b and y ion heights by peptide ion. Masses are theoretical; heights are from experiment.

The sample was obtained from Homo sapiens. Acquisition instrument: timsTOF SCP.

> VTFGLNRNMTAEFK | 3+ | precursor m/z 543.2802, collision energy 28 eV
mz: 294.181 | rel: 57 | label: y2
mz: 405.213 | rel: 31 | label: b4
mz: 423.224 | rel: 34 | label: y3
mz: 555.772 | rel: 42 | label: y9^2+
mz: 595.309 | rel: 45 | label: y5
mz: 612.314 | rel: 10 | label: y10^2+
mz: 640.824 | rel: 100 | label: y11^2+
mz: 714.359 | rel: 76 | label: y12^2+
mz: 764.882 | rel: 69 | label: y13^2+
mz: 1223.620 | rel: 42 | label: y10

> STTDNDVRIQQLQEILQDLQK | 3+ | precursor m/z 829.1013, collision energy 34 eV
mz: 405.162 | rel: 62 | label: b4
mz: 503.282 | rel: 32 | label: y4
mz: 519.205 | rel: 81 | label: b5
mz: 557.809 | rel: 76 | label: y9^2+
mz: 565.775 | rel: 79 | label: b10^2+
mz: 614.351 | rel: 93 | label: y10^2+
mz: 629.805 | rel: 38 | label: b11^2+
mz: 631.341 | rel: 100 | label: y5
mz: 678.380 | rel: 19 | label: y11^2+
mz: 686.347 | rel: 77 | label: b12^2+
mz: 733.300 | rel: 41 | label: b7
mz: 744.425 | rel: 18 | label: y6
mz: 750.376 | rel: 47 | label: b13^2+
mz: 814.897 | rel: 49 | label: b14^2+
mz: 857.509 | rel: 13 | label: y7
mz: 871.439 | rel: 74 | label: b15^2+
mz: 889.401 | rel: 33 | label: b8
mz: 926.536 | rel: 43 | label: y15^2+
mz: 986.552 | rel: 42 | label: y8
mz: 992.011 | rel: 88 | label: b17^2+
mz: 1041.071 | rel: 58 | label: y17^2+
mz: 1049.524 | rel: 6 | label: b18^2+
mz: 1098.585 | rel: 47 | label: y18^2+
mz: 1114.610 | rel: 91 | label: y9
mz: 1130.544 | rel: 43 | label: b10
mz: 1149.108 | rel: 62 | label: y19^2+
mz: 1199.632 | rel: 71 | label: y20^2+
mz: 1227.694 | rel: 27 | label: y10

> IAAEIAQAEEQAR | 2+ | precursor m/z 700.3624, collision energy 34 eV
mz: 256.166 | rel: 86 | label: b3
mz: 374.215 | rel: 79 | label: y3
mz: 385.208 | rel: 59 | label: b4
mz: 498.292 | rel: 100 | label: b5
mz: 503.257 | rel: 75 | label: y4
mz: 569.329 | rel: 83 | label: b6
mz: 632.300 | rel: 97 | label: y5
mz: 697.388 | rel: 55 | label: b7
mz: 703.337 | rel: 55 | label: y6
mz: 768.425 | rel: 40 | label: b8
mz: 831.396 | rel: 47 | label: y7
mz: 902.433 | rel: 61 | label: y8
mz: 1015.517 | rel: 52 | label: y9
mz: 1144.559 | rel: 12 | label: y10

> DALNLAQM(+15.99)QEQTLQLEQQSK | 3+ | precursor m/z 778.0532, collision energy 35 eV
mz: 234.145 | rel: 28 | label: y2
mz: 300.155 | rel: 30 | label: b3
mz: 362.203 | rel: 52 | label: y3
mz: 366.698 | rel: 72 | label: y6^2+
mz: 414.198 | rel: 43 | label: b4
mz: 430.727 | rel: 82 | label: y7^2+
mz: 487.269 | rel: 5 | label: y8^2+
mz: 490.262 | rel: 87 | label: y4
mz: 527.282 | rel: 61 | label: b5
mz: 537.793 | rel: 14 | label: y9^2+
mz: 598.320 | rel: 67 | label: b6
mz: 619.305 | rel: 100 | label: y5
mz: 666.344 | rel: 42 | label: y11^2+
mz: 726.378 | rel: 38 | label: b7
mz: 730.373 | rel: 59 | label: y12^2+
mz: 732.389 | rel: 92 | label: y6
mz: 803.891 | rel: 56 | label: y13^2+
mz: 860.447 | rel: 80 | label: y7
mz: 867.920 | rel: 28 | label: y14^2+
mz: 873.413 | rel: 45 | label: b8
mz: 903.439 | rel: 5 | label: y15^2+
mz: 973.531 | rel: 30 | label: y8
mz: 1017.002 | rel: 45 | label: y17^2+
mz: 1074.579 | rel: 34 | label: y9
mz: 1130.515 | rel: 44 | label: b10
mz: 1202.638 | rel: 19 | label: y10
mz: 1258.573 | rel: 16 | label: b11
mz: 1359.621 | rel: 49 | label: b12

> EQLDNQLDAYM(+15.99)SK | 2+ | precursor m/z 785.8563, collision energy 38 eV
mz: 234.145 | rel: 71 | label: y2
mz: 258.108 | rel: 77 | label: b2
mz: 371.193 | rel: 32 | label: b3
mz: 381.180 | rel: 25 | label: y3
mz: 486.219 | rel: 27 | label: b4
mz: 544.244 | rel: 28 | label: y4
mz: 600.262 | rel: 27 | label: b5
mz: 615.281 | rel: 100 | label: y5
mz: 728.321 | rel: 17 | label: b6
mz: 730.308 | rel: 70 | label: y6
mz: 843.392 | rel: 37 | label: y7
mz: 956.432 | rel: 29 | label: b8
mz: 971.450 | rel: 31 | label: y8
mz: 1027.469 | rel: 36 | label: b9
mz: 1085.493 | rel: 19 | label: y9
mz: 1200.520 | rel: 22 | label: y10
mz: 1313.604 | rel: 14 | label: y11